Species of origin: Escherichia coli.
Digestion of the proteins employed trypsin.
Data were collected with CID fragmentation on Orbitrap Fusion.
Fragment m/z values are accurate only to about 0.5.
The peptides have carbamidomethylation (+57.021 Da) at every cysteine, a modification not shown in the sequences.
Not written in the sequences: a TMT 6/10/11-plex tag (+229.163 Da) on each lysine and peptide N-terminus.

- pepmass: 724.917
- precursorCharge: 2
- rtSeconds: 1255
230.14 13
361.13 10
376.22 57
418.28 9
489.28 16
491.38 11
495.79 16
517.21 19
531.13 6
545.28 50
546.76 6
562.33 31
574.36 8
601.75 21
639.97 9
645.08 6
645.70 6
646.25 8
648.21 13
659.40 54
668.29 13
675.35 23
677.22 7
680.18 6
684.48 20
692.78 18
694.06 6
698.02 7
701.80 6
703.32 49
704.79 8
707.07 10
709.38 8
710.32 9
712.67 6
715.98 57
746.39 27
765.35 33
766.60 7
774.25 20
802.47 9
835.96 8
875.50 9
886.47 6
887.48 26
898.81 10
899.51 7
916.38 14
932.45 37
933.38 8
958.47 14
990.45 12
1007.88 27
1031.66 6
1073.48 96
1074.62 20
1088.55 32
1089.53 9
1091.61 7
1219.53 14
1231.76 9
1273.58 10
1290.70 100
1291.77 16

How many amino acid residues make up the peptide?
The peptide has 10 residues.

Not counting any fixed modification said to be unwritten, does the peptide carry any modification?
None to report.

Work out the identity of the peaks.
y1 +K at 376.22, y2 +D at 491.38, y3 +A at 562.33, y4 +I at 675.35, y5 +A at 746.39, y6 +E at 875.50, y7 +G at 932.45, y8 +V at 1031.66, y9 +G at 1088.55, b1 +M at 361.13, b2 +G at 418.28, b3 +V at 517.21, b4 +G at 574.36, b5 +E at 703.32, b6 +A at 774.25, b7 +I at 887.48, b8 +A at 958.47, b9 +D at 1073.48, a3 at 489.28, y9^2 or y3-17 at 545.28, p-18^2 at 715.98, y7 iso1 at 933.38, b9 iso1 at 1074.62, y9 iso1 at 1089.53

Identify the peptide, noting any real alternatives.
MGVGEAIADK
Confidence: almost certain, 99%